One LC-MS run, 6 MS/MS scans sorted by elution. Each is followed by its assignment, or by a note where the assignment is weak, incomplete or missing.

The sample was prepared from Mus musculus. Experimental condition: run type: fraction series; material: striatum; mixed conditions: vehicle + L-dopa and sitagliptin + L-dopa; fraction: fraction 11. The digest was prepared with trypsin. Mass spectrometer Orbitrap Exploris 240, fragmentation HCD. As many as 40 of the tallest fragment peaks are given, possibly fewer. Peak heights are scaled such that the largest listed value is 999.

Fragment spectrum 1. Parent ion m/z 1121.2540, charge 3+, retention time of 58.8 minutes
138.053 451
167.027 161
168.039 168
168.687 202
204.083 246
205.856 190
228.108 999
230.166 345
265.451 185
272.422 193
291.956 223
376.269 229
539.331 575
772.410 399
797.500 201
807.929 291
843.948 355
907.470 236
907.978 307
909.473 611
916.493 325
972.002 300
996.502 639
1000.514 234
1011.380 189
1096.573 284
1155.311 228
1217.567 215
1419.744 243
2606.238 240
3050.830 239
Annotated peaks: 376.27 y1 +K[TMT6plex] | 539.33 y2 +Y | 909.47 y6 | 996.50 y7 +S | 1419.74 y12 | 772.41 b9^2+ | 807.93 b10^2+ +A | 907.47 b12^2+ +AQ | 230.17 cleaved tag | 907.98 b12^2+ isotope
Interpretation: [TMT6plex]-ELAQK[TMT6plex]QEEEAAQQGPAVVSPASDYK[TMT6plex] with an M+1 precursor 75% / [TMT6plex]-ELAQK[TMT6plex]QEEEAAQQ[Deamidated]GPAVVSPASDYK[TMT6plex] 10%
Protein match: Sperm-associated antigen 7 (Spag7, Q7TNE3)

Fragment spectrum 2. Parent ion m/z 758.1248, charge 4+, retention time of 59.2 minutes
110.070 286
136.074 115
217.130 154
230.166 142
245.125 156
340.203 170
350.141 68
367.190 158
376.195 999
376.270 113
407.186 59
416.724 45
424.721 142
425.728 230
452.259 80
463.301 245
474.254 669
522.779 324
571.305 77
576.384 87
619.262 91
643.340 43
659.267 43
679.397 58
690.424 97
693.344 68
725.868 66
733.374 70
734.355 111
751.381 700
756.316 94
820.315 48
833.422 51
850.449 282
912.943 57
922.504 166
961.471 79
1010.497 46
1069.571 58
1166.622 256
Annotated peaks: 376.27 y1 +K[TMT6plex] | 463.30 y2 +S | 576.38 y3 +I | 690.42 y4 +N | 922.50 y6 +YS[Dehydrated] | 1069.57 y7 +F | 1166.62 y8 +P | 751.38 b4 | 376.20 b4^2+ | 850.45 b5 +V | 425.73 b5^2+ | 474.25 b6^2+ +P | 522.78 b7^2+ +P | 571.31 b8^2+ +P | 693.34 b10^2+ +PM[Oxidation] | 643.34 y9-H2O^2+ | 733.37 b4-H2O | 734.36 b4-NH3 | 367.19 b4-H2O^2+ | 833.42 b5-NH3 | 416.72 b5-H2O^2+ | 1010.50 precursor^3+ | 217.13 internal PF-CO | 245.13 internal PF | 350.14 internal PDH | 110.07 imm H | 136.07 imm Y | 230.17 cleaved tag
Interpretation: [TMT6plex]-RSYDVPPPPM[Oxidation]EPDHPFYS[Dehydrated]NISK[TMT6plex] 85%
Chemical formula: C133[13C]8H207N31[15N]2O39S | Precursor mass error: -15.1 ppm | Protein match: Phosphoglycerate mutase 1 (Pgam1, Q9DBJ1)

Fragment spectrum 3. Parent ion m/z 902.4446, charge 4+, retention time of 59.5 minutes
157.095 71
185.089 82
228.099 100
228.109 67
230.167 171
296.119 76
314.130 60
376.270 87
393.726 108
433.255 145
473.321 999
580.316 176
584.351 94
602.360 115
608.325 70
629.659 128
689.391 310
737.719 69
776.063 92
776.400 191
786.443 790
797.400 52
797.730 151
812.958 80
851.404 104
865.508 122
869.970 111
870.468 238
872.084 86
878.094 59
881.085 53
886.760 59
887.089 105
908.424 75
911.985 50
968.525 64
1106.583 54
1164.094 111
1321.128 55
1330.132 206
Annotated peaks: 376.27 y1 +K[TMT6plex] | 473.32 y2 +P | 602.36 y3 +E | 689.39 y4 +S | 786.44 y5 +P | 393.73 y5^2+ | 865.51 b3 +[TMT6plex]-YK[TMT6plex]D | 433.26 b3^2+ | 869.97 b9^2+ | 580.32 b9^3+ | 797.40 b14^3+ | 584.35 y3-H2O | 157.10 internal PS-CO | 185.09 internal PS | 296.12 internal PSE-H2O | 314.13 internal PSE | 230.17 cleaved tag
Interpretation: [TMT6plex]-YK[TMT6plex]DSAQK[TMT6plex]DDM[Oxidation]IFEDC[Carbamidomethyl]GN[Deamidated]VPSEPK[TMT6plex] 45% / [TMT6plex]-YK[TMT6plex]DSAQ[Deamidated]K[TMT6plex]DDM[Oxidation]IFEDC[Carbamidomethyl]GNVPSEPK[TMT6plex] 35% / [TMT6plex]-YK[TMT6plex]DSAQK[TMT6plex]DDM[Oxidation]IFEDC[Carbamidomethyl]GNVPSEPK[TMT6plex] with an M+1 precursor 5%
Protein match: Sodium/potassium-transporting ATPase subunit beta-1 (Atp1b1, P14094)

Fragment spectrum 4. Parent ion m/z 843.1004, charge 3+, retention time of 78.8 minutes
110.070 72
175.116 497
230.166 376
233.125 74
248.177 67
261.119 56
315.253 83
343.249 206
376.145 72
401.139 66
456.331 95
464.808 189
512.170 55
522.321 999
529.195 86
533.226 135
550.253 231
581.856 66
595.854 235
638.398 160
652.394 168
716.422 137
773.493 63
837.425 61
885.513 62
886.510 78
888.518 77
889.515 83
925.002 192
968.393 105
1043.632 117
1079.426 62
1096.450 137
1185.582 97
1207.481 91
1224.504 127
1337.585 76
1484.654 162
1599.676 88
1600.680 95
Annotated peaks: 175.12 y1 +R | 550.25 y4 +PYD | 968.39 y8 | 1096.45 y9 +Q | 1224.50 y10 +Q | 1337.59 y11 +L | 1484.65 y12 +F | 1599.68 y13 +D | 343.25 b1 +[TMT6plex]-L | 456.33 b2 +I | 464.81 b4^2+ +K[TMT6plex]D | 1043.63 b5 +D | 522.32 b5^2+ | 595.85 b6^2+ +F | 652.39 b7^2+ +L | 716.42 b8^2+ +Q | 533.23 y4-NH3 | 1079.43 y9-NH3 | 1207.48 y10-NH3 | 315.25 a1 | 837.43 precursor-NH3^3+ | 233.13 internal PY-CO | 261.12 internal PY | 376.15 internal PYD | 230.17 cleaved tag | 1600.68 y13 isotope
Interpretation: [TMT6plex]-LIK[TMT6plex]DDFLQQN[Ammonia-loss]GYTPYDR 65%

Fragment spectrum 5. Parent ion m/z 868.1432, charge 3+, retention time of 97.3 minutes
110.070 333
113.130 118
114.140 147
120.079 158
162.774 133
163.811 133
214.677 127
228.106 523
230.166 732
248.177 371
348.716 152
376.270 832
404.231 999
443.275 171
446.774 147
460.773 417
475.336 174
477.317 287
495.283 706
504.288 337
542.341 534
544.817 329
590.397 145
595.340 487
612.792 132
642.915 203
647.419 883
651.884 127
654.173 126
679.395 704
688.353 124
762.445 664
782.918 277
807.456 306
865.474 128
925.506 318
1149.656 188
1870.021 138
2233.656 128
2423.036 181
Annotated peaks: 376.27 y1 +K[TMT6plex] | 477.32 y2 +T | 590.40 y3 +I | 647.42 y4 +G | 762.45 y5 +N[Deamidated] | 925.51 y6 +Y | 443.28 b2 +[TMT6plex]-NV | 542.34 b3 +V | 679.40 b4 +H | 807.46 b5 +Q | 404.23 b5^2+ | 460.77 b6^2+ +L | 504.29 b7^2+ +S | 782.92 b12^2+ | 495.28 b7-H2O^2+ | 544.82 b8-H2O^2+ | 595.34 b9-H2O^2+ | 651.88 b10-H2O^2+ | 110.07 imm H | 230.17 cleaved tag
Interpretation: [TMT6plex]-NVVHQLSVTLEDLYN[Deamidated]GITK[TMT6plex] 90%
Chemical formula: C111[13C]8H194N26[15N]2O36 | Precursor mass error: -13.1 ppm | Protein match: DnaJ homolog subfamily A member 4 (Dnaja4, Q9JMC3)

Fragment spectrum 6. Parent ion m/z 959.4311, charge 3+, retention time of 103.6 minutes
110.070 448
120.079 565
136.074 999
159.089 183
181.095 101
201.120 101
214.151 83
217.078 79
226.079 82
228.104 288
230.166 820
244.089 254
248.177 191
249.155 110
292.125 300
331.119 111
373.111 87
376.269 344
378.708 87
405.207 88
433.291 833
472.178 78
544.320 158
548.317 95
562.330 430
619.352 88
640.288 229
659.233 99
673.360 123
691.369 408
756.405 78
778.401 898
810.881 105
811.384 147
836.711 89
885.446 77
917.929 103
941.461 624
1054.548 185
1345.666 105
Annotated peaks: 376.27 y1 +K[TMT6plex] | 433.29 y2 +G | 562.33 y3 +E | 691.37 y4 +E | 778.40 y5 +S | 941.46 y6 +Y | 1054.55 y7 +L | 1345.67 y9 +YQ | 244.09 b2 +NE | 331.12 b3 +S | 544.32 y3-H2O | 673.36 y4-H2O | 226.08 b2-H2O | 659.23 b6-H2O | 217.08 internal ES | 292.13 internal YQ | 405.21 internal IYQ | 120.08 imm F | 136.07 imm Y | 230.17 cleaved tag
Interpretation: NESC[Carbamidomethyl]SVNYTTDFIYQLYSEEGK[TMT6plex] 90%
Chemical formula: C123[13C]4H187N28[15N]O45S | Precursor mass error: -12.0 ppm | Protein match: ATP-dependent 6-phosphofructokinase, platelet type (Pfkp, Q9WUA3)